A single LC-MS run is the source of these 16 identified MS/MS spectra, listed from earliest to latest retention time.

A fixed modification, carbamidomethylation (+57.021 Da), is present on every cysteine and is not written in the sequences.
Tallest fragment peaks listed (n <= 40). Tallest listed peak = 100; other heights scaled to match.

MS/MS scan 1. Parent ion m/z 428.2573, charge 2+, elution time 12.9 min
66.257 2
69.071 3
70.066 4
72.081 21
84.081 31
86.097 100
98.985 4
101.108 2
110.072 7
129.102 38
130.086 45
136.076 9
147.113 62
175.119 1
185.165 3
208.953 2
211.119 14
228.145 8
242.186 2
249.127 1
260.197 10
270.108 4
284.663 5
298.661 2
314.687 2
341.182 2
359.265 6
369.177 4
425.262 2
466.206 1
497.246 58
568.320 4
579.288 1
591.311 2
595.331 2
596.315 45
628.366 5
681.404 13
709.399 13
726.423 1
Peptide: ARPGDVIK
Posterior probability: 98%
Alternative assignments: -
Backbone bonds with an ion: 4 of 7
Fragment annotation: y1 (147.113), y2 (260.197), y3 (359.265), y6 (628.366), y6++ (314.687), b2 (228.145), b5 (497.246), b5++ (249.127), b6 (596.315), b6++ (298.661), b7 (709.399), y1-H2O (129.102), y1-NH3 (130.086), y2-H2O (242.186), b2-NH3 (211.119), b6-NH3 (579.288), a6 (568.320), a7 (681.404), internal PGD (270.108), internal PGDV (369.177), immonium P (70.066), immonium V (72.081), immonium K-NH3 (84.081), immonium L/I (86.097), immonium K (101.108)

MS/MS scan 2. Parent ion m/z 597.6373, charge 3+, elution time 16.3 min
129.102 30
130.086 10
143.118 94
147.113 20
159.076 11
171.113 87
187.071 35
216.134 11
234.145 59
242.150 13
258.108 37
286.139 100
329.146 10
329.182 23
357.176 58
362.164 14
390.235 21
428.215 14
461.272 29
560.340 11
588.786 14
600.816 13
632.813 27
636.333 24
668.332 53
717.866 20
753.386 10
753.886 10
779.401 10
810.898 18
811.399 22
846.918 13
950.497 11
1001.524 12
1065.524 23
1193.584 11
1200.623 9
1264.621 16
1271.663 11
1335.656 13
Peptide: VADAVAAQDDM[Oxidation]KVAGVSK
Posterior probability: 99%
Alternative assignments: -
Backbone bonds with an ion: 13 of 17
Fragment annotation: y1 (147.113), y2 (234.145), y4 (390.235), y5 (461.272), y6 (560.340), y9 (950.497), y10 (1065.524), y11 (1193.584), y12 (1264.621), y12++ (632.813), y13 (1335.656), y13++ (668.332), y14++ (717.866), y15++ (753.386), y16++ (810.898), b2 (171.113), b3 (286.139), b4 (357.176), y1-H2O (129.102), y1-NH3 (130.086), y2-H2O (216.134), y10-CH4SO (1001.524), y11-NH3++ (588.786), y12-CH4SO (1200.623), y12-CH4SO++ (600.816), y13-CH4SO (1271.663), y13-CH4SO++ (636.333), a2 (143.118), a4 (329.182), internal AD-CO (159.076), internal AD (187.071), internal AVA (242.150), internal ADA (258.108), y15++ 13C (753.886), y16++ 13C (811.399)

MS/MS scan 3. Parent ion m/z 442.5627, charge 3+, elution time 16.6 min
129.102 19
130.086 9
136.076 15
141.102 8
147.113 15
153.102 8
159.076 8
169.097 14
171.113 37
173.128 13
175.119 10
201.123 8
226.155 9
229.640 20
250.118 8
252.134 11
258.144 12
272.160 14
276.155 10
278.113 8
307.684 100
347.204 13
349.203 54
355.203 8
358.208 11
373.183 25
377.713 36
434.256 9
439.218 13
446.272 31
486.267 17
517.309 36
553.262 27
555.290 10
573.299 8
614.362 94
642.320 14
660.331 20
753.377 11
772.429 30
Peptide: TRDISSLNYEK
Posterior probability: 99%
Alternative assignments: -
Backbone bonds with an ion: 8 of 10
Fragment annotation: y1 (147.113), y2 (276.155), y3 (439.218), y4 (553.262), y6 (753.377), b3 (373.183), b4 (486.267), b5 (573.299), b6 (660.331), y1-H2O (129.102), y1-NH3 (130.086), y2-H2O (258.144), b5-H2O (555.290), b6-H2O (642.320), immonium Y (136.076)
Probably mixed in: IGTPAVTAR/2 at m/z 443.26, with b2 (171.113), y1 (175.119), b3 (272.160), y3 (347.204), y4 (446.272), y5 (517.309), y6 (614.362), y8 (772.429)

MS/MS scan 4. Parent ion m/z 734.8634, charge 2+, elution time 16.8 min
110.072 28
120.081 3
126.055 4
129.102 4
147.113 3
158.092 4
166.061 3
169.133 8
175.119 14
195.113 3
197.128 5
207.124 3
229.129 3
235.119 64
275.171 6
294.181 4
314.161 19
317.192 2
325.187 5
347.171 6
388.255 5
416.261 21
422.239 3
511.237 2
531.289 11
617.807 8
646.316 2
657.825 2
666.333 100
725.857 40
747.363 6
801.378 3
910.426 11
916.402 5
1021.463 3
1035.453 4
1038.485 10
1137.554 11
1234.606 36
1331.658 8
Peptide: HPPVQYTDDVAAR
Posterior probability: 99%
Alternative assignments: -
Backbone bonds with an ion: 11 of 12
Fragment annotation: y1 (175.119), y3 (317.192), y4 (416.261), y5 (531.289), y6 (646.316), y7 (747.363), y8 (910.426), y9 (1038.485), y10 (1137.554), y11 (1234.606), y11++ (617.807), y12 (1331.658), y12++ (666.333), b2 (235.119), y1-NH3 (158.092), y2-NH3 (229.129), y9-NH3 (1021.463), y9-NH3++ (511.237), y12-NH3++ (657.825), b3-H2O (314.161), b9-H2O (1035.453), a2 (207.124), precursor-H2O++ (725.857), internal PV-CO (169.133), internal PP (195.113), internal PV (197.128), internal PPV (294.181), internal PVQ (325.187), internal PPVQ (422.239), immonium H (110.072)

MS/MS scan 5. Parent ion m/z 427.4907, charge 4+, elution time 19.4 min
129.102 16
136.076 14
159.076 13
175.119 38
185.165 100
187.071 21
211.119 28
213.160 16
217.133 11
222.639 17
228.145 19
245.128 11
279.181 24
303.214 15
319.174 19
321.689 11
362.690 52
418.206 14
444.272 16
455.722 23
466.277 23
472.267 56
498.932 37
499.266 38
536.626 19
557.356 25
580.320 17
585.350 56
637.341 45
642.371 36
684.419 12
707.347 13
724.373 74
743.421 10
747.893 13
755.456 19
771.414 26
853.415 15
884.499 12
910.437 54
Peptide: VIARPFIGESGNYKR
Posterior probability: 99%
Alternative assignments: -
Backbone bonds with an ion: 11 of 14
Fragment annotation: y1 (175.119), y2 (303.214), y3 (466.277), y4 (580.320), y5 (637.341), y5++ (319.174), y6 (724.373), y6++ (362.690), y7 (853.415), y8 (910.437), y8++ (455.722), y13++ (747.893), y13+++ (498.932), y14+++ (536.626), b2 (213.160), b6 (684.419), y6-NH3 (707.347), y7-H2O++ (418.206), a2 (185.165), internal GE-CO (159.076), internal GE (187.071), internal PF-CO (217.133), internal AR (228.145), internal PF (245.128), internal ARPF (472.267), immonium Y (136.076), y13+++ 13C (499.266)

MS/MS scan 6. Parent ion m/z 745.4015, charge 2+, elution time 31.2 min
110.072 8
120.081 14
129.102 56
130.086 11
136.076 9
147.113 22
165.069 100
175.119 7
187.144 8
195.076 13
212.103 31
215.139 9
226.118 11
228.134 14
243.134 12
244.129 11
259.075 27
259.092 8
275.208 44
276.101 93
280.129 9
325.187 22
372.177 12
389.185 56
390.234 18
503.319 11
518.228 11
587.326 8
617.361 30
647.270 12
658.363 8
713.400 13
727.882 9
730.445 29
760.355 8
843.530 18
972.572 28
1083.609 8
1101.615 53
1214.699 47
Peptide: M[Oxidation]QLEEIINLDKK
Posterior probability: 99%
Alternative assignments: -
Backbone bonds with an ion: 10 of 11
Fragment annotation: y1 (147.113), y2 (275.208), y3 (390.234), y4 (503.319), y5 (617.361), y6 (730.445), y7 (843.530), y8 (972.572), y9 (1101.615), y10 (1214.699), b2 (276.101), b3 (389.185), b4 (518.228), b5 (647.270), b6 (760.355), y1-H2O (129.102), y1-NH3 (130.086), y9-H2O (1083.609), b2-CH4SO (212.103), b2-NH3 (259.075), b3-CH4SO (325.187), precursor-CH4SO++ (713.400), internal LE-CO (215.139), internal IN (228.134), internal LE (243.134), internal DK (244.129), internal EE (259.092), internal LEE (372.177)

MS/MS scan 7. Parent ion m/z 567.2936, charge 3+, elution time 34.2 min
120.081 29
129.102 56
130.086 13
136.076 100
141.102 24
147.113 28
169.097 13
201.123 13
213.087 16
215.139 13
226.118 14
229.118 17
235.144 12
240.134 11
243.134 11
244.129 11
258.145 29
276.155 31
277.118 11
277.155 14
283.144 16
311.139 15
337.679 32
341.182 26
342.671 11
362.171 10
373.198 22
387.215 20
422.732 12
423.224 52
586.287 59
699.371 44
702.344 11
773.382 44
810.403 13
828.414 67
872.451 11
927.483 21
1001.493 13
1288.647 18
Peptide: APDKPTYVEIYFEK
Posterior probability: 99%
Alternative assignments: -
Backbone bonds with an ion: 9 of 13
Fragment annotation: y1 (147.113), y2 (276.155), y3 (423.224), y4 (586.287), y5 (699.371), y6 (828.414), y7 (927.483), y10 (1288.647), b2 (169.097), b7 (773.382), b8 (872.451), b9 (1001.493), y1-H2O (129.102), y1-NH3 (130.086), y2-H2O (258.145), y5-H2O++ (341.182), y6-H2O (810.403), a2 (141.102), internal VE-CO (201.123), internal PD (213.087), internal EI-CO (215.139), internal VE (229.118), internal EI (243.134), internal DK (244.129), internal FE (277.118), internal IY (277.155), internal YF-CO (283.144), internal YF (311.139), internal PTY (362.171), internal PDKPTY (702.344), immonium F (120.081), immonium Y (136.076)

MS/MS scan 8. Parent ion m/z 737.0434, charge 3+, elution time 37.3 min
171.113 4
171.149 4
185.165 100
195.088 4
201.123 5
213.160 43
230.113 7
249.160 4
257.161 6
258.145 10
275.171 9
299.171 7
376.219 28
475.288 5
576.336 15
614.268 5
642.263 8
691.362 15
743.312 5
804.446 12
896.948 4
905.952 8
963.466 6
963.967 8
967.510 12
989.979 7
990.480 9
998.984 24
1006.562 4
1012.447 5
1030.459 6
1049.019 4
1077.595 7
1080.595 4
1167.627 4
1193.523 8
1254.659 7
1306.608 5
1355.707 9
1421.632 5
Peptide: LVADGGFGHTSSLYIDTVTQK
Posterior probability: 99%
Alternative assignments: -
Backbone bonds with an ion: 14 of 20
Fragment annotation: y2 (275.171), y3 (376.219), y4 (475.288), y5 (576.336), y6 (691.362), y7 (804.446), y8 (967.510), y9 (1080.595), y10 (1167.627), y11 (1254.659), y12 (1355.707), y17++ (905.952), y18++ (963.466), y19++ (998.984), b2 (213.160), y2-H2O (257.161), y2-NH3 (258.145), y17-H2O++ (896.948), y19-H2O++ (989.979), y19-NH3++ (990.480), a2 (185.165), internal VA (171.113), internal GH (195.088), internal SL (201.123), internal TQ (230.113), y18++ 13C (963.967)

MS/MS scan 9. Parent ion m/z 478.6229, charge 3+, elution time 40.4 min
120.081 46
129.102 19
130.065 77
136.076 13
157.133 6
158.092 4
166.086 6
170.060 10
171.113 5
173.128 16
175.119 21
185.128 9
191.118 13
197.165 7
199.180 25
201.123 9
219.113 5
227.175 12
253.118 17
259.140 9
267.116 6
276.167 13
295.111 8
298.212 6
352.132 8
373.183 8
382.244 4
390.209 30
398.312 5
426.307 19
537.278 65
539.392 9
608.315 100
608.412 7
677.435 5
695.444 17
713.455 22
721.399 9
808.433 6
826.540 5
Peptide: KLAILSSIAFNTR
Posterior probability: 99%
Alternative assignments: -
Backbone bonds with an ion: 9 of 12
Fragment annotation: y1 (175.119), y2 (276.167), y3 (390.209), y4 (537.278), y5 (608.315), y6 (721.399), y7 (808.433), b4 (426.307), b5 (539.392), b7 (713.455), b8 (826.540), y1-NH3 (158.092), y2-NH3 (259.140), y3-NH3 (373.183), b6-H2O (608.412), b7-H2O (695.444), a4 (398.312), internal LA-CO (157.133), internal LS-CO (173.128), internal LA (185.128), internal AF-CO (191.118), internal IL-CO (199.180), internal LS (201.123), internal AF (219.113), internal IL (227.175), internal LAI (298.212), immonium F (120.081)

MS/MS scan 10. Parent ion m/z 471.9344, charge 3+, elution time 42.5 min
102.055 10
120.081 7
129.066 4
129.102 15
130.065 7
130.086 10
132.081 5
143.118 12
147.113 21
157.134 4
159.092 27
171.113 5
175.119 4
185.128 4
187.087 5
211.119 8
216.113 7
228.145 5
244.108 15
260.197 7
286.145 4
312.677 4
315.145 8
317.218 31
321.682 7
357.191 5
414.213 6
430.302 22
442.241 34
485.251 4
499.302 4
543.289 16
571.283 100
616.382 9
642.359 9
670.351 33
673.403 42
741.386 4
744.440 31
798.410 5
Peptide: ARVDEVAGWLGLK
Posterior probability: 99%
Alternative assignments: -
Backbone bonds with an ion: 10 of 12
Fragment annotation: y1 (147.113), y2 (260.197), y3 (317.218), y4 (430.302), y5 (616.382), y6 (673.403), y7 (744.440), b2 (228.145), b4 (442.241), b5 (571.283), b5++ (286.145), b6 (670.351), b7 (741.386), b8 (798.410), y1-H2O (129.102), y1-NH3 (130.086), b2-NH3 (211.119), a5 (543.289), a6 (642.359), internal AG (129.066), internal VA-CO (143.118), internal VA (171.113), internal GW-CO (216.113), internal GW (244.108), internal AGW (315.145), internal GWL (357.191), internal VAGW (414.213), immonium E (102.055), immonium W (159.092)

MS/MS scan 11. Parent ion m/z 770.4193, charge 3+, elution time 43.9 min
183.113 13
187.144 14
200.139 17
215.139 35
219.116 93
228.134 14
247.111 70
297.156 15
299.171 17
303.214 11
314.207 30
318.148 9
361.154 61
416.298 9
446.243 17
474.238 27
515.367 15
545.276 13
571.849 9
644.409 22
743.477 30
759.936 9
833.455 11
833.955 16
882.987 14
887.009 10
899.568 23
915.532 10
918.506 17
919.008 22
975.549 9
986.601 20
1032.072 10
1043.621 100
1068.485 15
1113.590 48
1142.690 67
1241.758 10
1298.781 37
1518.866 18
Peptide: M[Oxidation]VNIAVM[Oxidation]GYGVVGSGVVEVIRK
Posterior probability: 99%
Alternative assignments: -
Backbone bonds with an ion: 17 of 21
Fragment annotation: y2 (303.214), y3 (416.298), y4 (515.367), y5 (644.409), y6 (743.477), y8 (899.568), y9 (986.601), y10 (1043.621), y11 (1142.690), y11++ (571.849), y12 (1241.758), y13 (1298.781), y15 (1518.866), y15++ (759.936), y16++ (833.455), y17++ (882.987), y18++ (918.506), y20++ (1032.072), b2 (247.111), b3 (361.154), b4 (474.238), b5 (545.276), b10 (1068.485), y3-NH3++ (200.139), b2-CH4SO (183.113), b3-CH4SO (297.156), a2 (219.116), a4 (446.243), internal NI (228.134), internal NIA (299.171), internal AVM[Oxidation] (318.148), y16++ 13C (833.955), y18++ 13C (919.008)

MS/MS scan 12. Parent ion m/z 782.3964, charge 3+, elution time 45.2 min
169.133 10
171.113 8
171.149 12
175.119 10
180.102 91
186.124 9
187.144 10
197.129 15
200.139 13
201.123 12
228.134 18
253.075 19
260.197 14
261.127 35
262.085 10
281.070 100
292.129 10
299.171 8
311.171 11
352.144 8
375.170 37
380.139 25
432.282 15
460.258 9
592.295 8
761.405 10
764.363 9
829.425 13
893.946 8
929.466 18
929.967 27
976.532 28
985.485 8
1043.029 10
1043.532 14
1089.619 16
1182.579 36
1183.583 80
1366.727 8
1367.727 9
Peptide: LM[Oxidation]NLAEYQNYISKDVDTALK
Posterior probability: 99%
Alternative assignments: -
Backbone bonds with an ion: 11 of 19
Fragment annotation: y2 (260.197), y4 (432.282), y7 (761.405), y9 (976.532), y10 (1089.619), y12 (1366.727), y14++ (829.425), y15++ (893.946), y16++ (929.466), y18++ (1043.029), b2 (261.127), b3 (375.170), b2-CH4SO (197.129), b3-CH4SO (311.171), internal NLA (299.171), y16++ 13C (929.967), y18++ 13C (1043.532), y12 13C (1367.727)

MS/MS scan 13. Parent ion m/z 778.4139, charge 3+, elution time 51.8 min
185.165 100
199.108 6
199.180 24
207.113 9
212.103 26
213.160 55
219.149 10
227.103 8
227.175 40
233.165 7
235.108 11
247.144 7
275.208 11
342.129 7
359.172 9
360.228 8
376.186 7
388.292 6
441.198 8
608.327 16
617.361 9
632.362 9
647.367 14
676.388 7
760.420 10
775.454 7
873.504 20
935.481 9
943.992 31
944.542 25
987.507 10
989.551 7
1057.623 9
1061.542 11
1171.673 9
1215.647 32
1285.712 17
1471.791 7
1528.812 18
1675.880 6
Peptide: VIFSPNFGWNNIALQDELKK
Posterior probability: 99%
Alternative assignments: -
Backbone bonds with an ion: 15 of 19
Fragment annotation: y2 (275.208), y3 (388.292), y5 (632.362), y6 (760.420), y7 (873.504), y8 (944.542), y9 (1057.623), y10 (1171.673), y11 (1285.712), y12 (1471.791), y13 (1528.812), y14 (1675.880), y16++ (943.992), y17++ (987.507), b2 (213.160), b3 (360.228), y16-NH3++ (935.481), a2 (185.165), internal FS-CO (207.113), internal PN (212.103), internal FS (235.108), internal PNF (359.172)

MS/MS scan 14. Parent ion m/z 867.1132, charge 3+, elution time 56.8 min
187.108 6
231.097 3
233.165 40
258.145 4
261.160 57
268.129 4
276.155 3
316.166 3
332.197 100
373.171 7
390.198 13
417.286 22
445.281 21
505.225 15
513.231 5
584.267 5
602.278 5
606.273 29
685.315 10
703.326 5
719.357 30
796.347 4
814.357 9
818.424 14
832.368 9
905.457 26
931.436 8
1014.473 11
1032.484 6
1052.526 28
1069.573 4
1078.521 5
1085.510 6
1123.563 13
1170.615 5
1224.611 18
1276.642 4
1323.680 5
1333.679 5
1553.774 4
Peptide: FIAIPSTSGTATEVTAFSVITDNEK
Posterior probability: 99%
Alternative assignments: -
Backbone bonds with an ion: 15 of 24
Fragment annotation: y2 (276.155), y3 (390.198), y4 (505.225), y5 (606.273), y6 (719.357), y7 (818.424), y8 (905.457), y9 (1052.526), y10 (1123.563), y11 (1224.611), y12 (1323.680), y14 (1553.774), b2 (261.160), b3 (332.197), b4 (445.281), b13 (1276.642), y2-H2O (258.145), y3-NH3 (373.171), a2 (233.165), a4 (417.286), internal SV (187.108), internal TE (231.097)

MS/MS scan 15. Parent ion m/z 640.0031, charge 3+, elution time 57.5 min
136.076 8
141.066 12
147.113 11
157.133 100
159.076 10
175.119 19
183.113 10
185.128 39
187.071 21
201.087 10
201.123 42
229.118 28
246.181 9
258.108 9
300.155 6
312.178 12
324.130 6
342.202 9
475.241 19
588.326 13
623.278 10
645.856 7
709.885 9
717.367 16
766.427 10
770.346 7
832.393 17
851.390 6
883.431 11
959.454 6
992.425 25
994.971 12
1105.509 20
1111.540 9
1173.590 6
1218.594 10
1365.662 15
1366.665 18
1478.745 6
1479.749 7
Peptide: ADAELQAVIDRFDDIVK
Posterior probability: 90%
Alternative assignments: -
Backbone bonds with an ion: 7 of 16
Fragment annotation: y1 (147.113), y2 (246.181), y11++ (645.856), y12++ (709.885), y13++ (766.427), b2 (187.071), b3 (258.108), a2 (159.076)

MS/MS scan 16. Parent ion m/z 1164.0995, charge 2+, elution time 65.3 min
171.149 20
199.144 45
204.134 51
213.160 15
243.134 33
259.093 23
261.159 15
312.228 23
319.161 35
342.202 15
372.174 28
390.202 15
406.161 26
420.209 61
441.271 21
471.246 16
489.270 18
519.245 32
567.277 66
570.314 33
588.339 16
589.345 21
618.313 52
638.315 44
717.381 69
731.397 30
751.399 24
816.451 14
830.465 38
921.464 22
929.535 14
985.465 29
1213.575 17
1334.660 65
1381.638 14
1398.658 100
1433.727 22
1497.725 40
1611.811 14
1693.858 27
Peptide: VVIEEFLVGQEVSM[Oxidation]LAFTDGK
Posterior probability: 99%
Alternative assignments: -
Backbone bonds with an ion: 15 of 20
Fragment annotation: y2 (204.134), y3 (319.161), y4 (420.209), y5 (567.277), y6 (638.315), y7 (751.399), y9 (985.465), y11 (1213.575), y13 (1398.658), y14 (1497.725), b2 (199.144), b3 (312.228), b4 (441.271), b5 (570.314), b6 (717.381), b7 (830.465), b8 (929.535), y9-CH4SO (921.464), y13-CH4SO (1334.660), y13-NH3 (1381.638), y14-CH4SO (1433.727), a2 (171.149), internal VI (213.160), internal IE (243.134), internal EE (259.093), internal FL (261.159), internal VIE (342.202), internal IEE (372.174), internal EFL (390.202), internal EEF (406.161), internal VIEE (471.246), internal EFLV (489.270), internal IEEF (519.245)

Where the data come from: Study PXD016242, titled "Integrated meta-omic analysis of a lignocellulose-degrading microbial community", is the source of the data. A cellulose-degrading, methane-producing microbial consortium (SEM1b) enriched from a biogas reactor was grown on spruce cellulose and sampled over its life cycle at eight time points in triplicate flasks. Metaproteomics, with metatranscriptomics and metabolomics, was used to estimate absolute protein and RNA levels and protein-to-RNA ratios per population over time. Conditions of this sample: organism: SEM1b microbial consortium (Ruminiclostridium thermocellum, Coprothermobacter proteolyticus, Methanothermobacter thermautotrophicus and others); material: cells from culture; medium: spruce cellulose medium; time: 23 h. The digest was prepared with trypsin. Instrument: Q Exactive; fragmentation: HCD.